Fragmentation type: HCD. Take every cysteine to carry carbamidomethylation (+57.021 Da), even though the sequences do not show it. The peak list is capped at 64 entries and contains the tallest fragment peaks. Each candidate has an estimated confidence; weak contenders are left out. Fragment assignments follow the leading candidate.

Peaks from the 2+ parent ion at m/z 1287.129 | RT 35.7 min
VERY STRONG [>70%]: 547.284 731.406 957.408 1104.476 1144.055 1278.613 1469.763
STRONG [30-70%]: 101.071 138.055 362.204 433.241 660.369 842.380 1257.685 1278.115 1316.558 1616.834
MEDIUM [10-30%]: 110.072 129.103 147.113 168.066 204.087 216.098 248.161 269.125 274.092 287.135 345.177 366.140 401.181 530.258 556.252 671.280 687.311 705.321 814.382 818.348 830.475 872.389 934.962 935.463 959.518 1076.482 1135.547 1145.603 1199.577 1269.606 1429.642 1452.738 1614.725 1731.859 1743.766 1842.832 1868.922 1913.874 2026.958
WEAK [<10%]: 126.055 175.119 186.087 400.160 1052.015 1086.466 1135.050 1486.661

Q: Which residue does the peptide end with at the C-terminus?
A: Lysine (K)

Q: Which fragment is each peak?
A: y1 at 147.113, y2 at 248.161, y3 at 362.204, y4 at 433.241, y5 at 547.284, y6 at 660.369, y7 at 731.406, y8 at 830.475, y9 at 959.518, y12 at 1257.685, y14 at 1469.763, y15 at 1616.834, y16 at 1731.859, y17 at 1868.922, y17(2+) at 934.962, y19(2+) at 1052.015, y21(2+) at 1144.055, b3 at 287.135, b7 at 705.321, b8 at 842.380, b9 at 957.408, b10 at 1104.476, b12 at 1316.558, b13 at 1429.642, b14 at 1486.661, b15 at 1614.725, b16 at 1743.766, b16(2+) at 872.389, b17 at 1842.832, b18 at 1913.874, b19 at 2026.958, y1-H2O at 129.103, y3-NH3 at 345.177, y5-NH3 at 530.258, y14-NH3 at 1452.738, y21-H2O(2+) at 1135.050, y21-NH3(2+) at 1135.547, y22-NH3(2+) at 1199.577, b3-H2O at 269.125, b7-H2O at 687.311, b10-H2O at 1086.466, a8 at 814.382, a10 at 1076.482, prec-H2O(2+) at 1278.115, prec-NH3(2+) at 1278.613, int(GQ) at 186.087, int(SQ) at 216.098, int(FHD) at 400.160, int(NANT) at 401.181, int(PSSFH) at 556.252, int(PSSFHD) at 671.280, imm. Q at 101.071, imm. H at 110.072, y17(2+) isotope at 935.463

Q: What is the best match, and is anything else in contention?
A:
  ASQPSSFHDFPDLGQEVALNANTK [0.90]